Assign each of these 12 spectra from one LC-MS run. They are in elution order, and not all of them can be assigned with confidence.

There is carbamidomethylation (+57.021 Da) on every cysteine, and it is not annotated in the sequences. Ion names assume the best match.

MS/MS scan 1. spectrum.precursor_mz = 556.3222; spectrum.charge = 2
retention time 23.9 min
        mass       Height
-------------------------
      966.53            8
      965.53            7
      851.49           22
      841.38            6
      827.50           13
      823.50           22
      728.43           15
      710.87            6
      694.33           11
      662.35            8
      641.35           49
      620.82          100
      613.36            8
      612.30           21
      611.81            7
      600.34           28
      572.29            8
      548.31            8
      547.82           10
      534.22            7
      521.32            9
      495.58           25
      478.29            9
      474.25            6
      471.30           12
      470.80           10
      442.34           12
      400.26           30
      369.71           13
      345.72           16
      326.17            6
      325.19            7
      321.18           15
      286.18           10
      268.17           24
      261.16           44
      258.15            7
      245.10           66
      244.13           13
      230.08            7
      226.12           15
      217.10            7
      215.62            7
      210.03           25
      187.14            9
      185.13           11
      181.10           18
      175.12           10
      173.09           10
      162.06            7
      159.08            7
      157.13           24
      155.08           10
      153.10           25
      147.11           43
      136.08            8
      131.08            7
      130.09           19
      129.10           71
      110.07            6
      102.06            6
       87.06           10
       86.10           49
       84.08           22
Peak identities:
129.10,y1-18
86.10,imm(L/I)
641.35,b5
261.16,y2
147.11,y1
823.50,a7
851.49,b7
84.08,imm(K-17)
130.09,y1-17
321.18,b5^2
244.13,y2-17
369.71,b6^2
471.30,y4
87.06,imm(N)
478.29,b4
136.08,imm(Y)
613.36,a5
325.19,internal PIN
965.53,b8
110.07,imm(H)
Call: RHLAYPINK (prob. 70%)

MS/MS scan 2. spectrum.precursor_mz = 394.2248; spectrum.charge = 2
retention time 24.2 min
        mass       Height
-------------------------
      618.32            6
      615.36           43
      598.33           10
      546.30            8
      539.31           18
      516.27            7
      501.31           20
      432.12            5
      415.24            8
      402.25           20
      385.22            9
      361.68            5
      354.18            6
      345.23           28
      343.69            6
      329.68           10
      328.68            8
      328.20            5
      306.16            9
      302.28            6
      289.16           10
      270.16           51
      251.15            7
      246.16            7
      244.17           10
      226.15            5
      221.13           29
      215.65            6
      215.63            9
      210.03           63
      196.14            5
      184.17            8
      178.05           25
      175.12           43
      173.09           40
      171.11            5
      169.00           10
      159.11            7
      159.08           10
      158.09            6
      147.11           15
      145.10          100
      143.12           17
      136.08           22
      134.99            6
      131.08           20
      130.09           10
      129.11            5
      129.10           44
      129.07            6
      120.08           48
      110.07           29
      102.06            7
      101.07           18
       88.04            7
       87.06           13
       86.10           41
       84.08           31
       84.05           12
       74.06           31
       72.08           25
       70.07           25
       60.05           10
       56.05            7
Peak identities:
145.10,a2
615.36,y5
175.12,y1
86.10,imm(L/I)
173.09,b2
74.06,a1
72.08,imm(V)
501.31,y4
402.25,y3
87.06,imm(N)
289.16,y2
598.33,y5-17
385.22,precursor-18^2
158.09,y1-17
129.11,imm(R)
Call: TANVLNR (prob. 85%)
Mods: none
Mass error: +0.3 ppm
Order not fixed by the main ion series: T1-A2

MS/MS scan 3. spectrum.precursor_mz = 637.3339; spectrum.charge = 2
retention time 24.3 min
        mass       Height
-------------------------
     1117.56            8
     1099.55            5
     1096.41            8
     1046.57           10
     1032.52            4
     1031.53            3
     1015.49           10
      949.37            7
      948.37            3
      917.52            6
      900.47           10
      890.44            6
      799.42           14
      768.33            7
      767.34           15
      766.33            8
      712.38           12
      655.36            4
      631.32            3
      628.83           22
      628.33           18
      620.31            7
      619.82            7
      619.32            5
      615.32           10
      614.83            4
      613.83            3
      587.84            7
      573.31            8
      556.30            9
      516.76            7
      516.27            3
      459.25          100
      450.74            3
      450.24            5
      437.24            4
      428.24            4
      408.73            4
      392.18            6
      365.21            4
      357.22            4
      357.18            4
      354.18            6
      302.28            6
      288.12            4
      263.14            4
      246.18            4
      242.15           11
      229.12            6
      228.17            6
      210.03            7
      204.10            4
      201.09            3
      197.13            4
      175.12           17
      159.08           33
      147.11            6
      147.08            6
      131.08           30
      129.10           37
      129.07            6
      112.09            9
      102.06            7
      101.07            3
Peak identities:
459.25,y8^2
628.83,precursor-17^2
628.33,precursor-18^2
175.12,y1
799.42,y7-17
712.38,y6-17
242.15,b3
1015.49,y9-17
900.47,y8-17
556.30,y4-17
112.09,imm(R-17)
573.31,y10^2
516.76,y9^2
229.12,internal LD
129.07,b2
1099.55,b11
450.24,y8-18^2
655.36,y5-17
357.18,b4
408.73,y7^2
1032.52,y9
365.21,y6^2
428.24,y3-17
450.74,y8-17^2
101.07,a2
Call: GALDTSGVQNRR (prob. 95%)
Mods: none
Mass error: -0.2 ppm
Order not fixed by the main ion series: G1-A2, G7-R11

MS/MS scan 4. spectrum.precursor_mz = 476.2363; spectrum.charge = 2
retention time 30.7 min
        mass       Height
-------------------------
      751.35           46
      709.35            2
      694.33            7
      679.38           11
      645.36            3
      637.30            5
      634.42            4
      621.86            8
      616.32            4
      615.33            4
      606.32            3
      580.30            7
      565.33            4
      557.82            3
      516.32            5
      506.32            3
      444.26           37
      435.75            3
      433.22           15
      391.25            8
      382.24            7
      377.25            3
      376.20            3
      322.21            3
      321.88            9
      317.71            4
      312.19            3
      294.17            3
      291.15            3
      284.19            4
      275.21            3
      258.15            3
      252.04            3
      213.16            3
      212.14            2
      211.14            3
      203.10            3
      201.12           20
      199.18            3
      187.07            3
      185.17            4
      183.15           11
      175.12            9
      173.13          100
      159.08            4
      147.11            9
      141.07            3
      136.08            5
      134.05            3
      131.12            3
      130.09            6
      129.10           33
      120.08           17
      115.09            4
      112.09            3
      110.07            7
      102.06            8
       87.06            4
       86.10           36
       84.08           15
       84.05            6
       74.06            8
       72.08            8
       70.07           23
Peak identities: -
Call: no reliable match

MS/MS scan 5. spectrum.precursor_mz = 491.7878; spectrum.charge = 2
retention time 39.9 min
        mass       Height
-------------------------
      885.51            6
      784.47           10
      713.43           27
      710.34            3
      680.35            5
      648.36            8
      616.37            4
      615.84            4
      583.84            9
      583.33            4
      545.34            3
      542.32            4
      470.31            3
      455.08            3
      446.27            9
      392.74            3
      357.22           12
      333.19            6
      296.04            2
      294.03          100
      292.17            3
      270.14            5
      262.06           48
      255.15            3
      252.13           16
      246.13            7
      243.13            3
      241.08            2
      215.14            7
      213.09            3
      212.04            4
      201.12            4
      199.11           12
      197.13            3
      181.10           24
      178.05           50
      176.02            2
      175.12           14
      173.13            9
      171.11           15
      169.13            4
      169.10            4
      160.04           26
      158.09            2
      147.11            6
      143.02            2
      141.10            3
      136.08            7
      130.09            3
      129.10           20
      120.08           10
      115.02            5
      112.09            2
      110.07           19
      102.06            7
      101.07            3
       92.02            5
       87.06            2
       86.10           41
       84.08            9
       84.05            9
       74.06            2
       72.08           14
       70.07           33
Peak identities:
86.10,imm(L/I)
70.07,imm(P)
713.43,y6
252.13,b3-18
175.12,y1
357.22,y6^2
270.14,b3
616.37,y5
112.09,imm(R-17)
74.06,imm(T)
158.09,y1-17
Call: ATPPDLK[Methyl]AR (prob. 20%) / PTAVAVTPAR (prob. 15%)
Another sequence also explains some of the peaks.

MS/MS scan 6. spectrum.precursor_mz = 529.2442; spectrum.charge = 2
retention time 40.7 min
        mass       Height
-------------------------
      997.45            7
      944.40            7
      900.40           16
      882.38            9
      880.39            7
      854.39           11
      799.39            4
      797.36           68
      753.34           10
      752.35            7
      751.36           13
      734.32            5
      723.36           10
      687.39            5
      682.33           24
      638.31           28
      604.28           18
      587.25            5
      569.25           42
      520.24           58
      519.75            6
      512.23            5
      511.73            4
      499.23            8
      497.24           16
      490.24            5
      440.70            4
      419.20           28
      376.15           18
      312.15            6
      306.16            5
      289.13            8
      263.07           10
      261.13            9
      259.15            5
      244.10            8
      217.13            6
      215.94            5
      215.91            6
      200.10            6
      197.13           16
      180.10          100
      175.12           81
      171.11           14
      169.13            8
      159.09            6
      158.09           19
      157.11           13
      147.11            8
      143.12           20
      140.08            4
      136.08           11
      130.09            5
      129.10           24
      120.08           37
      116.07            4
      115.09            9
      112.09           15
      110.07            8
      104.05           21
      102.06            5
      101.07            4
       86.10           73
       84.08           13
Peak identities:
86.10,imm(L/I)
797.36,y6
520.24,precursor-18^2
569.25,y4
682.33,y5
104.05,imm(M)
376.15,b3
197.13,b2-64
497.24,precursor-64^2
136.08,imm(Y)
261.13,b2
944.40,y7
312.15,b3-64
512.23,y3
Call: LM[Oxidation]DLGCYR[Methyl] (prob. 80%)
Further peaks fit a co-eluting peptide: RFDANFMR (2+), giving y1 175.12, y2 306.16, b3 419.20, b5 604.28, y5 638.31, b6 751.36, y7 900.40

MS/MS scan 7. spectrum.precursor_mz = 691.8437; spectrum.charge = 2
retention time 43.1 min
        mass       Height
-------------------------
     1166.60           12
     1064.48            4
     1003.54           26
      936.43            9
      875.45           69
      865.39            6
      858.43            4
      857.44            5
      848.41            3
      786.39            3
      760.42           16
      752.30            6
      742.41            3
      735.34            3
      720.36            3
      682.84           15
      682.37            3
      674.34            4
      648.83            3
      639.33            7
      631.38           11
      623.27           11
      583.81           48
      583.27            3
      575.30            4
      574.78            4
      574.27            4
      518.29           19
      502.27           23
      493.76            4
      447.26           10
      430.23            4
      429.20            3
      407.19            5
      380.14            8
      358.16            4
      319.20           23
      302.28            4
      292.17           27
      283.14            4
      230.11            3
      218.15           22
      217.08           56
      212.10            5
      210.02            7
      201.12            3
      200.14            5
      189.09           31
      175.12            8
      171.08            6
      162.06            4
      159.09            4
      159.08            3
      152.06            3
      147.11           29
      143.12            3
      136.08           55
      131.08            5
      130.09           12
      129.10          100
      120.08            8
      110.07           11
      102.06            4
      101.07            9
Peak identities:
129.10,y1-18
217.08,b2
136.08,imm(Y)
583.81,y11^2
189.09,a2
147.11,y1
218.15,y2
682.84,precursor-18^2
130.09,y1-17
1166.60,y11
447.26,y4
936.43,b9
101.07,imm(Q)
200.14,y2-18
575.30,y11-17^2
430.23,y4-17
201.12,y2-17
Call: TDAVIDYASTQAK (prob. 25%)

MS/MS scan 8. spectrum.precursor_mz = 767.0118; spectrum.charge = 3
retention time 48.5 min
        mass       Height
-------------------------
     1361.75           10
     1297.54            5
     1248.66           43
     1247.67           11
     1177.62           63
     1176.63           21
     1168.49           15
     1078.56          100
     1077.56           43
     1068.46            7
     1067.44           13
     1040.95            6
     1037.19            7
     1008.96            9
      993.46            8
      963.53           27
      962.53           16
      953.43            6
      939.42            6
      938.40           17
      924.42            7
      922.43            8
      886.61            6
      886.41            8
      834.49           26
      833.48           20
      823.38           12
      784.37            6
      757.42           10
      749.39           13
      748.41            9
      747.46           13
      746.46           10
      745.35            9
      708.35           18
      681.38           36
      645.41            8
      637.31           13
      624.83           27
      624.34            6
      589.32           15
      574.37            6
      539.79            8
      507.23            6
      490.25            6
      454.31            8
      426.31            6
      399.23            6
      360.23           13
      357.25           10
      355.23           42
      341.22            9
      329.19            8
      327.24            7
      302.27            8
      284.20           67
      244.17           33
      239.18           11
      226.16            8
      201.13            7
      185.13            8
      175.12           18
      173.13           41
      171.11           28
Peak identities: -
Call: unknown
Seems to contain ions of: GILAVDESTATIGKR (2+), giving b2 171.11, y1 175.12, b3 284.20, b4 355.23, y3 360.23, y5 574.37, y8 833.48, y9 962.53, y10 1077.56, y11 1176.63

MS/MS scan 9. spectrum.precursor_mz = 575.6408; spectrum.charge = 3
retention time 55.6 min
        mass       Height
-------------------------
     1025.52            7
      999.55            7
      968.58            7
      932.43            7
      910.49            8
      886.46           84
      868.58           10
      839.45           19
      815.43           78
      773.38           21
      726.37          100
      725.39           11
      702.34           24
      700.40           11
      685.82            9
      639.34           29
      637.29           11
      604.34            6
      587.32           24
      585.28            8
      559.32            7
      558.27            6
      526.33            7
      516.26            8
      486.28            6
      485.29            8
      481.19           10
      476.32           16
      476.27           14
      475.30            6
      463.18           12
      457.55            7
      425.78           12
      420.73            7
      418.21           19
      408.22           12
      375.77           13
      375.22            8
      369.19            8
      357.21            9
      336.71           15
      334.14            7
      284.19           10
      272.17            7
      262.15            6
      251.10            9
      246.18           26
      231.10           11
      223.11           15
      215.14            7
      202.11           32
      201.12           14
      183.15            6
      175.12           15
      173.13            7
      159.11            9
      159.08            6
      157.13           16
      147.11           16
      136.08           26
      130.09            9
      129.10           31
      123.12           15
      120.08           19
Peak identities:
726.37,y6
886.46,b8
129.10,y1-18
587.32,b5
839.45,y7
147.11,y1
700.40,b6
130.09,y1-17
999.55,b9
1025.52,y9
Call: KVMDILADINRHDGK (prob. 45%)

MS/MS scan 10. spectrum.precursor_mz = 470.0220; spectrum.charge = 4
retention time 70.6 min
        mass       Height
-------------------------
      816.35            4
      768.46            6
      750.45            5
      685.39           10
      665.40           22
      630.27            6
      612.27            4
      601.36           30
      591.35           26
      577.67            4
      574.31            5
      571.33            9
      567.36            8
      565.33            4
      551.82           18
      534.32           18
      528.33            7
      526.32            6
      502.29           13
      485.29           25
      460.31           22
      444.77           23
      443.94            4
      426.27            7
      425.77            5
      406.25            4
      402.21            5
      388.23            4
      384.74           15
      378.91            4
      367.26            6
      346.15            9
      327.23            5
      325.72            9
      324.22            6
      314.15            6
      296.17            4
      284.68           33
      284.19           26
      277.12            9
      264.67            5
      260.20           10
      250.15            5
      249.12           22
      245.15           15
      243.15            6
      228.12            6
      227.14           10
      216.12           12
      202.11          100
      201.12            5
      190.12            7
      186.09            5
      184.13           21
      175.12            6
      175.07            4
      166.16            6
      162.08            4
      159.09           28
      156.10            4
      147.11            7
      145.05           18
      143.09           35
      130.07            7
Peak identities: -
Call: none found

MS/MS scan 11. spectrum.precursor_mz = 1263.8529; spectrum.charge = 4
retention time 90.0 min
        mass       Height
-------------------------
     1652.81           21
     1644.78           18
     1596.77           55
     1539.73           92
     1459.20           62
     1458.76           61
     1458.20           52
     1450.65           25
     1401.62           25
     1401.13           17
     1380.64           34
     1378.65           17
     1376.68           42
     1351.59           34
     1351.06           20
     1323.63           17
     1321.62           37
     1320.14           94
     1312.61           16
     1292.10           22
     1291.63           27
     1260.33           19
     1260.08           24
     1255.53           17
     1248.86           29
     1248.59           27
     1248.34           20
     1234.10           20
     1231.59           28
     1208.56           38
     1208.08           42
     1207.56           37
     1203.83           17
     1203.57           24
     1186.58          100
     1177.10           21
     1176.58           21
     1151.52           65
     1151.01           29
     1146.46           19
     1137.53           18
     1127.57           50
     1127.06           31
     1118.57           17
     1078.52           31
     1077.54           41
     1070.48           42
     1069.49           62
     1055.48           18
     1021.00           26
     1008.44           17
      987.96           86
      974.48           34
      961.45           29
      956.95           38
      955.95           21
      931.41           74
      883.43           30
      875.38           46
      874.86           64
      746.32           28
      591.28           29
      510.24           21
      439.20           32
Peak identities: -
Call: none found

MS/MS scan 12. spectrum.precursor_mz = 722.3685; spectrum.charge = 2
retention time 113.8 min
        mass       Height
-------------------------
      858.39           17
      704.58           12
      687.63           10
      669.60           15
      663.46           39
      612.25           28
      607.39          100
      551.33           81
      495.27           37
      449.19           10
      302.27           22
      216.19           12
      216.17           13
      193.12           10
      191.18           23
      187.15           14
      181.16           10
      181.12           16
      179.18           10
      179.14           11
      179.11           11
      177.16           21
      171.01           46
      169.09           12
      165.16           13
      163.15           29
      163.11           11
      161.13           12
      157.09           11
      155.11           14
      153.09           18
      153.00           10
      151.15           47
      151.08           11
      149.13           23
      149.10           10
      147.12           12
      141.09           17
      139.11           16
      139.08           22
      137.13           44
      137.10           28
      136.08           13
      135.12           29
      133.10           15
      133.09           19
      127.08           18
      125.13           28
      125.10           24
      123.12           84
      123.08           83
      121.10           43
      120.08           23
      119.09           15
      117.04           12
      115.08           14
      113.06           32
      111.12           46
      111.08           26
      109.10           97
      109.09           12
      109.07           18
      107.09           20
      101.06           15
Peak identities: -
Call: no reliable match

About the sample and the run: The digestion used trypsin. Mass spectrometer Q Exactive HF-X, fragmentation HCD.